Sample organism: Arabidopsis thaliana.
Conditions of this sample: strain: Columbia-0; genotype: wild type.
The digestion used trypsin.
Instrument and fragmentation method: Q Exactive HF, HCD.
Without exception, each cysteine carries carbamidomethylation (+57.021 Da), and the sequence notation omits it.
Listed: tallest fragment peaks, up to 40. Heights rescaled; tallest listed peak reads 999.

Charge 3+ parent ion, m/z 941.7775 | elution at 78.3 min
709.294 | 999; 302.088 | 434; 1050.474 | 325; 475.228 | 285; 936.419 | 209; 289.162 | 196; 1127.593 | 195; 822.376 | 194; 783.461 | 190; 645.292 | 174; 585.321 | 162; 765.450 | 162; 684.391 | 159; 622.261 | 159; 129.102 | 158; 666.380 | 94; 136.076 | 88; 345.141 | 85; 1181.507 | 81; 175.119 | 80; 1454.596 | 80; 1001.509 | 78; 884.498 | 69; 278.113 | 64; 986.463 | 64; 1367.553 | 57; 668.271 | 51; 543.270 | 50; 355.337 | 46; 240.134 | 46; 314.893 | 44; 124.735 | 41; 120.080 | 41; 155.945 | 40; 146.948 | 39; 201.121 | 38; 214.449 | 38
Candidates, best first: {"EKLDVVVTGADIESGEMNNISM[+15.9949]GENR": "99%"}
Elemental formula: C114H191N33O46S2 | Calculated monoisotopic mass: 2822.3062 Da | Explained intensity: 69% | Backbone bonds with an ion: 14 of 25 | Order taken from the database: E1-V5, T8-D11, I12-E13, G15-E16, M17-N18, G23-E24
Explained peaks: 709.294: y(6), 475.228: y(4), 936.419: y(8), 289.162: y(2), 1127.593: b(11), 822.376: y(7), 783.461: b(7), 645.292: y(6)-CH4SO, 585.321: b(5), 765.450: b(7)-H2O, 684.391: b(6), 622.261: y(5), 666.380: b(6)-H2O, 345.141: int. TGAD, 1181.507: y(10), 175.119: y(1), 1454.596: y(13), 986.463: y(9)-CH4SO, 1367.553: y(12), 240.134: b(2)-H2O